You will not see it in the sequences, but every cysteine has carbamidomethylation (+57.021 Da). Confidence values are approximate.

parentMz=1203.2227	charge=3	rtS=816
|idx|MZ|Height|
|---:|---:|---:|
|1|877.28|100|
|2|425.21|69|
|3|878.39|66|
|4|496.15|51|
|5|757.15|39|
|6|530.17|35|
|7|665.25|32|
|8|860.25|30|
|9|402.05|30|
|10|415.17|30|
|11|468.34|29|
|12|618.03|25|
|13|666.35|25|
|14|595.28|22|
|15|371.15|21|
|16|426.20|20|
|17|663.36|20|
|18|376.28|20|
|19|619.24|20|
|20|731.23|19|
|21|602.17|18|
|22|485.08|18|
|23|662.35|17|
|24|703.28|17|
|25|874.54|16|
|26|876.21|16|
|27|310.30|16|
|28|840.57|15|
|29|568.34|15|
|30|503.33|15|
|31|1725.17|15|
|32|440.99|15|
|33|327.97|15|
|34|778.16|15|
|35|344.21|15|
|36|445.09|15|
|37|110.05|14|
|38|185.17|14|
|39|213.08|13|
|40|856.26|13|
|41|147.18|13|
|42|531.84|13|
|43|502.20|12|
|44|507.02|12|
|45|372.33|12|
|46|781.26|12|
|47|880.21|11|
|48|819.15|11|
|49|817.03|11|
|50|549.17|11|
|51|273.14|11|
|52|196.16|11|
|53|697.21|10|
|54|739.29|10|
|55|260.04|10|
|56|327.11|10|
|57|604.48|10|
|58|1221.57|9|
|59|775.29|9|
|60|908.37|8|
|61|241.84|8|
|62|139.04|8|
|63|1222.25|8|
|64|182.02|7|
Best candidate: GTNVMVTHYFLPPDDAVPSDDDSGTVPDYNQLK (prob. 90%)
Mass error: +0.1 ppm | Explained intensity: 34% | Bonds covered: 13 of 32 | Neutral mass: 3606.646 Da
Assignments:
y7 877.28
y7 M+1 878.39
y5 665.25
y7-NH3 860.25
y3-NH3 371.15
b6 602.17
b5-H2O or y4-NH3 485.08
b7 703.28
y16²⁺ 876.21
b5 503.33
y31²⁺ 1725.17
Imm-H 110.05
y1 147.18
y4 502.20
b16²⁺ 880.21
b3 273.14
y2 260.04
y11 1221.57

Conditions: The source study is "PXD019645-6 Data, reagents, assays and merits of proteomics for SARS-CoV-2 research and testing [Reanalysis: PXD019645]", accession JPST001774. The peptides result from digestion with trypsin. Measurements were performed with Orbitrap Fusion Lumos as the instrument. MS2 resolution: low (0.5 m/z tolerance).